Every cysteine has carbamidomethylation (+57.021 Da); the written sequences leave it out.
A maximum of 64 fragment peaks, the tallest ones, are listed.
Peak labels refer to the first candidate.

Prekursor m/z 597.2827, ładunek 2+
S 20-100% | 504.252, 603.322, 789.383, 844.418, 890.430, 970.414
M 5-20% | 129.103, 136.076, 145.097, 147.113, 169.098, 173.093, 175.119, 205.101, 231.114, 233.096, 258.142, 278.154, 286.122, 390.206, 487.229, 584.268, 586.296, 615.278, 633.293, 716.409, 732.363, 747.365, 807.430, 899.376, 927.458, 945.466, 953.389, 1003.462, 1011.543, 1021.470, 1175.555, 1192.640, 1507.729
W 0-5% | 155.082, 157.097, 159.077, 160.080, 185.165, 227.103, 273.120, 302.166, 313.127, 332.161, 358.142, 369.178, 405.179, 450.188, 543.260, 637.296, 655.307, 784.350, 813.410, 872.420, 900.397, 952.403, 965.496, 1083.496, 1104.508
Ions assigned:
- y1, 147.11
- y2, 278.15
- y4, 504.25
- y5, 633.29
- y6, 732.36
- y7, 789.38
- y8, 890.43
- y9, 1021.47
- b2, 173.09
- b4, 405.18
- y1-18, 129.10
- y5-18, 615.28
- y8-18, 872.42
- y9-18, 1003.46
- y10-18, 1104.51
- b2-18, 155.08
- b3-18, 286.12
- b6-18, 543.26
- a2, 145.10
- internal-GV, 157.10
- internal-TG, 159.08
- internal-TM-28, 205.10
- internal-EP, 227.10
- internal-TM, 233.10
- internal-PEM, 358.14
Shortlist:
  ATMTGVEPEMK (very strong)
Chemical formula: C49H84N12O18S2
Precursor mass error: +3.4 ppm
From protein: Rab GDP dissociation inhibitor (SMACR_01701, A0A8S9A132)
Protein positions: 282-292

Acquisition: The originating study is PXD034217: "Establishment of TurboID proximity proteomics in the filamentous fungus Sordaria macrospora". The material is from Sordaria macrospora. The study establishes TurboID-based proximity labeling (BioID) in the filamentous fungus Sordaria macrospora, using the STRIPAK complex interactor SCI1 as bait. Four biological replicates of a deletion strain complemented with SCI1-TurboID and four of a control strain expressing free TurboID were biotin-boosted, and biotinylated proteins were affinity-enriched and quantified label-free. Sample conditions: material: mycelium; medium: Sordaria Westergaard's medium with 50 nM biotin and 40 mg/L arginine; time: 4 days growth; treatment: biotin boost 10 µM, 30 min; extract: biotin affinity purification (Strep-Tactin). Proteins were proteolysed with trypsin. What were the spectra measured on? Q Exactive HF. Charge deconvolution was applied to those fragments whose charge was readable.